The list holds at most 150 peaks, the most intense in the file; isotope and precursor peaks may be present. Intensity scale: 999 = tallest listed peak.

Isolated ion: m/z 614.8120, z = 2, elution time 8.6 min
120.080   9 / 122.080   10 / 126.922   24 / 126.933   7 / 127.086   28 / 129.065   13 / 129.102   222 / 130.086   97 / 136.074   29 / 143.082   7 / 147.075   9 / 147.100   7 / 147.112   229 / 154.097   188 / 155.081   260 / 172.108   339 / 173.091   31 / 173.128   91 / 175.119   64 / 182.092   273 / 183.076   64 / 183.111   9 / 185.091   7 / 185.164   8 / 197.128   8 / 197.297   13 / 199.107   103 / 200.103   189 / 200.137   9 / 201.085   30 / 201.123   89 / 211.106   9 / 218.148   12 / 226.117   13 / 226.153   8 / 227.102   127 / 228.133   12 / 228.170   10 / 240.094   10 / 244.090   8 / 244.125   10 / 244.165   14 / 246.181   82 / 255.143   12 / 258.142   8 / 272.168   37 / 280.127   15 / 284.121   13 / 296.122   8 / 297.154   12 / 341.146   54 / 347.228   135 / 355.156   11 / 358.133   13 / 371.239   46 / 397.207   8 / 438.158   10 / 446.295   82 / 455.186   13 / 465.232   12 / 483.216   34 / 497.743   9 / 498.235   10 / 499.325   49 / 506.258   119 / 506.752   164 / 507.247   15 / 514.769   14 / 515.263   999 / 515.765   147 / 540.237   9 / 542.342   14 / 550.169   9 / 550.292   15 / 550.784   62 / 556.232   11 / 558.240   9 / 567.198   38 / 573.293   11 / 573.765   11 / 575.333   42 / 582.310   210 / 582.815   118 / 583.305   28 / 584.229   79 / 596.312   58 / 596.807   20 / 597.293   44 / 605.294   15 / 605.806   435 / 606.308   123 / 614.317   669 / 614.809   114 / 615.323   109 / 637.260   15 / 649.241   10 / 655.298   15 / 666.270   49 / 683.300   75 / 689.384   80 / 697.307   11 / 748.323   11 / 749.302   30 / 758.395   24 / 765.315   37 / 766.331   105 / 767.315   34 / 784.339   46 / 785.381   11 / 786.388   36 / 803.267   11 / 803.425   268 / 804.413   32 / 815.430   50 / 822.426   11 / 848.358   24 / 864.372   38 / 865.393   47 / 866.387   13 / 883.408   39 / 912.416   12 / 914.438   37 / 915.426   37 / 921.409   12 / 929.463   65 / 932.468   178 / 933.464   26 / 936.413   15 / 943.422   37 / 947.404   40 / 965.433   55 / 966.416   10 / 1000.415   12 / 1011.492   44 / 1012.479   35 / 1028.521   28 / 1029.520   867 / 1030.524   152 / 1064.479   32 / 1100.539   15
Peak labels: 515.263 = y(9) 2+ | 1029.520 = y(9) | 605.806 = precursor-H2O 2+ | 172.108 = a(2) | 182.092 = b(2)-H2O | 803.425 = y(7) | 147.112 = y(1) | 129.102 = y(1)-H2O | 200.103 = b(2) | 932.468 = y(8) | 506.752 = y(9)-NH3 2+ | 1030.524 = y(9) isotope | 515.765 = y(9) 2+ isotope | 347.228 = y(3) | 227.102 = internal-PE | 606.308 = precursor-H2O 2+ isotope | 506.258 = y(9)-H2O 2+ | 614.809 = precursor 2+ | 199.107 = internal-PE-CO | 130.086 = y(1)-NH3 | 173.128 = internal-VT-CO | 201.123 = internal-VT | 446.295 = y(4) | 246.181 = y(2) | 689.384 = y(6) | 584.229 = internal-PENNE | 683.300 = internal-PENNEV | 183.076 = b(2)-NH3 | 550.784 = y(10) 2+ | 965.433 = b(9)-H2O | 341.146 = internal-PEN | 575.333 = y(5) | 765.315 = b(7)-H2O | 933.464 = y(8) isotope | 280.127 = b(3)-NH3 | 637.260 = b(6)-NH3 | 455.186 = internal-PENN | 358.133 = internal-ENN | 297.154 = b(3) | 228.170 = y(2)-H2O | 966.416 = b(9)-NH3 | 540.237 = b(5) | 183.111 = internal-VT-H2O | 244.090 = internal-EN
Peptide matches:
1. QAPENNEVTVK, probability 99%
Modified residues: none; Molecular formula: C51H85N15O20; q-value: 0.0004; Precursor neutral mass: 1227.609 Da; Cleavage: one end was not made by the enzyme; Order taken from the database: none

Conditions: The digesting enzyme was trypsin. MS2 fragmentation method: HCD.